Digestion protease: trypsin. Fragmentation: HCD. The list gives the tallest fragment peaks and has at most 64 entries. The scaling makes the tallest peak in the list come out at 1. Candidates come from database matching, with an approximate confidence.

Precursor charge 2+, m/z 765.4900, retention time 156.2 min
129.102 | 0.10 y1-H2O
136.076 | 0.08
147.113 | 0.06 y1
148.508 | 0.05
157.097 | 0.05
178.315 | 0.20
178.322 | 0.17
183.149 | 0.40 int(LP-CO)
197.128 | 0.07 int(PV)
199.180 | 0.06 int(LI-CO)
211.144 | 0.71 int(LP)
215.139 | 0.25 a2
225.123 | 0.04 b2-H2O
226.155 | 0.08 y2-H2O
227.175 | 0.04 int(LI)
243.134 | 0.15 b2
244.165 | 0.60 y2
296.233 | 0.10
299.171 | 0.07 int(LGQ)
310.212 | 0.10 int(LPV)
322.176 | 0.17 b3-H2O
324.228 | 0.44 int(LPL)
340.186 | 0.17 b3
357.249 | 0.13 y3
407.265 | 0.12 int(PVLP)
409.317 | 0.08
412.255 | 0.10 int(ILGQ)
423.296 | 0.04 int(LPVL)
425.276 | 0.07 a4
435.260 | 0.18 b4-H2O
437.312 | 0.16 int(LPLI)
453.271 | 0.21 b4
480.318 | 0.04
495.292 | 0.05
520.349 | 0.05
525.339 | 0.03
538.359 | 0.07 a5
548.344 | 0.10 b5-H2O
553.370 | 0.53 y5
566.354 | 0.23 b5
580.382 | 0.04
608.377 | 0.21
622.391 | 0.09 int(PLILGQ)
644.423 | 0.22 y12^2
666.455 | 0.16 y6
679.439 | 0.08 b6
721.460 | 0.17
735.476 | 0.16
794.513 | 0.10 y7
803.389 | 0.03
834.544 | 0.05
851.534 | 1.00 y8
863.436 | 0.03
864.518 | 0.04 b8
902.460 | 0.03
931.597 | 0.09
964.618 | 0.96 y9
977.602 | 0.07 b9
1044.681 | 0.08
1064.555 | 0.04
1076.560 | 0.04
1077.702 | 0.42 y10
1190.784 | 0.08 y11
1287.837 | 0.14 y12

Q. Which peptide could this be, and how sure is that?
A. ELPLILGQLPVLPK
Conf.: very strong, 99%
Lower-ranked matches: none close

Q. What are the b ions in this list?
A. b2, b3, b4, b5, b6, b8 and b9.

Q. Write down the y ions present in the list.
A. y1, y2, y3, y5, y6, y7, y8, y9, y10, y11 and y12.

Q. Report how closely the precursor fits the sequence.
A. Computed m/z 765.4869, giving +4.0 ppm error.